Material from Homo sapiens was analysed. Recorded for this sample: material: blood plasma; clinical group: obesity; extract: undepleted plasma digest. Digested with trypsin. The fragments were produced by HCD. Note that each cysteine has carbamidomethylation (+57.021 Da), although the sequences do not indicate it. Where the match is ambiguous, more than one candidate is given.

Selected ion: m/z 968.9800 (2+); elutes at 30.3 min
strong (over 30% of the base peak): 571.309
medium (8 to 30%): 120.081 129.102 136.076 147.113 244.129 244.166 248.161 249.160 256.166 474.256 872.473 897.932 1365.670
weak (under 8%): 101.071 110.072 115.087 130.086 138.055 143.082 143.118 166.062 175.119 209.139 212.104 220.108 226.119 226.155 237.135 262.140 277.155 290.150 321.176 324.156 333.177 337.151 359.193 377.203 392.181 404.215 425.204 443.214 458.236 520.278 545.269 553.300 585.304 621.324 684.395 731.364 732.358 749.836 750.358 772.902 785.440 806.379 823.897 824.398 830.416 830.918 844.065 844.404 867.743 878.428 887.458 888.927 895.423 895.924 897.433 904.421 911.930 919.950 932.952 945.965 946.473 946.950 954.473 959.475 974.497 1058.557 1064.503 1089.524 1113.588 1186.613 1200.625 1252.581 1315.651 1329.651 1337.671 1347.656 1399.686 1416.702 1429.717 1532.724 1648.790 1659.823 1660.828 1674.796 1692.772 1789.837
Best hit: YLDKTEQWSTLPPETK isolated at M+1
Match probability: 0.90
Calculated monoisotopic mass: 1934.9626 Da | Explained intensity: 64% | Bond coverage: 14 of 15 | Stretches of unproven order: Y1-L2
Assigned peaks: 571.309 -> y5, 129.102 -> y1-H2O, 1365.670 -> b11, 147.113 -> y1, 474.256 -> y4, 244.129 -> internal-DK, 136.076 -> imm. Y, 248.161 -> y2, 872.473 -> y8, 249.160 -> a2, 553.300 -> y5-H2O, 1058.557 -> y9, 1416.702 -> y12, 130.086 -> y1-NH3, 959.475 -> prec-H2O 2+, 1347.656 -> b11-H2O, 324.156 -> internal-PPE, 830.918 -> y14 2+ M+1, 830.416 -> y14 2+, 1315.651 -> y11, 772.902 -> y13 2+, 684.395 -> y6, 425.204 -> internal-PPET, 392.181 -> b3, 878.428 -> b7, 621.324 -> b5, 1064.503 -> b8, 1186.613 -> y10, 520.278 -> b4, 277.155 -> b2, 732.358 -> b6-H2O, 1337.671 -> a11, 1252.581 -> b10, 1660.828 -> y14 M+1, 785.440 -> y7, 101.071 -> imm. Q, 377.203 -> y3, 1659.823 -> y14, 359.193 -> y3-H2O, 1399.686 -> y12-NH3